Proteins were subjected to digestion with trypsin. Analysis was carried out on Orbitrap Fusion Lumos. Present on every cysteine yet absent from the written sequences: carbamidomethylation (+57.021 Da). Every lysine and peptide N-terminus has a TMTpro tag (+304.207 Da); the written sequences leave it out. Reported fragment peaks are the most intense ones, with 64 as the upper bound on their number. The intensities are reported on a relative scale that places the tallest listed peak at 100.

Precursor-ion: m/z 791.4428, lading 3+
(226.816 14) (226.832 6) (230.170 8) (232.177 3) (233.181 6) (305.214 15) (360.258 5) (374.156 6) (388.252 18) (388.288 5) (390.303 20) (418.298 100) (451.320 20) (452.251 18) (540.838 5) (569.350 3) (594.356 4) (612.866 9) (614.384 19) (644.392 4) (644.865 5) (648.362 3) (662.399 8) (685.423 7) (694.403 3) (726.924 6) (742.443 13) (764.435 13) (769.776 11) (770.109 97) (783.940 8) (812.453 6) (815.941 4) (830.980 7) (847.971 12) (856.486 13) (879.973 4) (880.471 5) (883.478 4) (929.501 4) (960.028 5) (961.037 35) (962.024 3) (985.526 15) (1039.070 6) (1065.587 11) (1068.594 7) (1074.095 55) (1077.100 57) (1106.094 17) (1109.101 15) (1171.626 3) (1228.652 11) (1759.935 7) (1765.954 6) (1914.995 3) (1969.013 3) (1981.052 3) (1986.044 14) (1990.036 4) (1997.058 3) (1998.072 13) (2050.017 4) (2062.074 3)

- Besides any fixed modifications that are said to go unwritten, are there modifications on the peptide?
  Yes, oxidation on M1.

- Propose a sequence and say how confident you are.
  M(+15.99)PYKGSVENGAYK (99%)

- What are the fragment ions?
  451.320 y1 | 614.384 y2 | 685.423 y3 | 742.443 y4 | 856.486 y5 | 985.526 y6 | 1171.626 y8 | 1228.652 y9 | 830.980 y10 2+ | 961.037 y12 2+ | 452.251 b1 | 644.865 b6 2+ | 694.403 b7 2+ | 815.941 b9 2+ | 879.973 b11 2+ | 770.109 p-CH4SO 3+ | 305.214 cleaved tag | 880.471 b11 2+ isotope